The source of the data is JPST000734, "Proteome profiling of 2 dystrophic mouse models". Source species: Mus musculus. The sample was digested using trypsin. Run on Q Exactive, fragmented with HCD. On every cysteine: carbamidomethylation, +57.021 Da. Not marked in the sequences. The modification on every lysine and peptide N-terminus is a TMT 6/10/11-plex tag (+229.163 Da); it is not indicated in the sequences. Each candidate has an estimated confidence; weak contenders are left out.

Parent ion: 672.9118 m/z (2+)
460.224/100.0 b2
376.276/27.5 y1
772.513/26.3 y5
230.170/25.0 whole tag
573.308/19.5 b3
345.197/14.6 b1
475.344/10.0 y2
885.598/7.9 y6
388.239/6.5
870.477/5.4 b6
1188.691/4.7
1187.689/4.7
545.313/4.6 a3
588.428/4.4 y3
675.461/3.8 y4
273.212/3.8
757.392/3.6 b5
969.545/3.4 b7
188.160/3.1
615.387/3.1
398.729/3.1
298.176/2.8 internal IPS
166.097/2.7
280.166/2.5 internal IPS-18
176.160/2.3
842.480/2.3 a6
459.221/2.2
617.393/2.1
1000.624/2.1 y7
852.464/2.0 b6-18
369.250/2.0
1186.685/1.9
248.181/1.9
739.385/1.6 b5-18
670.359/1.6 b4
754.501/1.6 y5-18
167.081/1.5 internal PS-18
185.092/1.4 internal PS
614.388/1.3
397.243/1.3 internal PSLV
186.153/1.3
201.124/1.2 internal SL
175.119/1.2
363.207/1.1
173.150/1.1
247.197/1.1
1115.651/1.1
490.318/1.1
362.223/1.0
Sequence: DDIPSLVK
Chance of being right: 0.99
PTMs: only the fixed ones | Elemental formula: C55[13C]8H107N11[15N]2O18 | Intensity explained: 84% | Bonds covered: 7 of 7 | Protein: Hydroxyacid-oxoacid transhydrogenase, mitochondrial (Adhfe1, Q8R0N6) | Position in protein: 426-433 | Taxon: Mus musculus | Precursor neutral mass: 1343.809 Da | Residues the ladder does not order: none